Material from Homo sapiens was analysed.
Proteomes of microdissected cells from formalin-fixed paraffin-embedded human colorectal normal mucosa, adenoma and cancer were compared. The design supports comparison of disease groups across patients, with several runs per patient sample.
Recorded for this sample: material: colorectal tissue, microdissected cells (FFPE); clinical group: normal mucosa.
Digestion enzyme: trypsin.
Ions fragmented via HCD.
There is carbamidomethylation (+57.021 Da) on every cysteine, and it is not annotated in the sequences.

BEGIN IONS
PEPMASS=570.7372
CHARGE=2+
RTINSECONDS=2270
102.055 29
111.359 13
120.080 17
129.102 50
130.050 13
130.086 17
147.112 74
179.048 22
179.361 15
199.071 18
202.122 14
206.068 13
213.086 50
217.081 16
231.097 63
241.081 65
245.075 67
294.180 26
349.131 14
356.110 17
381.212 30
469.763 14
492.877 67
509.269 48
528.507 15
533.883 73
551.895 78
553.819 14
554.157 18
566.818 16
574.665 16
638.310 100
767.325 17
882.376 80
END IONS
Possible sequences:
#1 EEN(+0.98)EEQSFK, confident, 99%
PTMs: deamidation on N3
Formula: C47H69N11O22
Error: -1.8 ppm
Explained intensity: 58%
Backbone bonds with an ion: 6 of 8
Protein match: Kinesin-like protein KIF13B (KIF13B, Q9NQT8)
Taxon: Homo sapiens
Precursor neutral mass: 1139.460 Da
Ion assignments: 102.06: a1; 120.08: Imm-F; 129.10: y1-H2O; 130.09: y1-NH3; 147.11: y1; 217.08: int(EN(+0.98)-CO); 231.10: a2; 241.08: b2-H2O; 245.08: int(EN(+0.98)); 294.18: y2; 356.11: b3-H2O; 381.21: y3; 509.27: y4; 638.31: y5; 882.38: y7